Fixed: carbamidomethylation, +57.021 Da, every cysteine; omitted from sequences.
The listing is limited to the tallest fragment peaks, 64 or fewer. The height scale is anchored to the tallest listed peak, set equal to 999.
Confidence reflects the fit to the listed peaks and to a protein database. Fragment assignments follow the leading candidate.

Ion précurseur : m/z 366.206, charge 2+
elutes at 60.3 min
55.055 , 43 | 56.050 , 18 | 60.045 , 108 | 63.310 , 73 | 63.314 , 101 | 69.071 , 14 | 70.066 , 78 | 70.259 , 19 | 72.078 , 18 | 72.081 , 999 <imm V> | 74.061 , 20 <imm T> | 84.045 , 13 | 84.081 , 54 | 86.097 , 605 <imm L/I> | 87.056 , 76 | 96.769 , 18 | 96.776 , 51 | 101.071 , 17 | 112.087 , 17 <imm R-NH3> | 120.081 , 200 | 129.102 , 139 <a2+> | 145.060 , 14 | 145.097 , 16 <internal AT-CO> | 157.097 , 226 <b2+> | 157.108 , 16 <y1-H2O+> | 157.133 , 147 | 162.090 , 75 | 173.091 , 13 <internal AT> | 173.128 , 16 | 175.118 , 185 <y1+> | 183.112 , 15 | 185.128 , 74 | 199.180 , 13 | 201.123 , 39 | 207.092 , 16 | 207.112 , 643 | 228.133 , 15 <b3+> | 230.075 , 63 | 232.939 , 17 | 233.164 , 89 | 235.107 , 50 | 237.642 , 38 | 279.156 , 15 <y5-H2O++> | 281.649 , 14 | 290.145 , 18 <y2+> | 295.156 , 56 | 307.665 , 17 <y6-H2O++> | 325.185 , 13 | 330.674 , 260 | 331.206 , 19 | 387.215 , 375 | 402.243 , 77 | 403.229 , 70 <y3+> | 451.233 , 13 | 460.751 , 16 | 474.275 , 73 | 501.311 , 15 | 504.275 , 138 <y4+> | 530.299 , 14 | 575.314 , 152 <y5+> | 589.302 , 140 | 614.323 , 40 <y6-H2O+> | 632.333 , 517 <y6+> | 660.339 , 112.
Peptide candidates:
  VGATLDR (prob. 0.99)
Theoretical neutral mass: 730.3974 Da | Explained intensity: 49% | Bond coverage: 6 of 6 | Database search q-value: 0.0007 | Neutral mass: 730.397 Da

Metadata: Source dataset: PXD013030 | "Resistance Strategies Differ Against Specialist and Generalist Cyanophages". The sample: organism: Synechococcus; treatment: cyanophage infection. The protease here was trypsin. For these measurements the instrument was Q Exactive and fragmentation was done by HCD.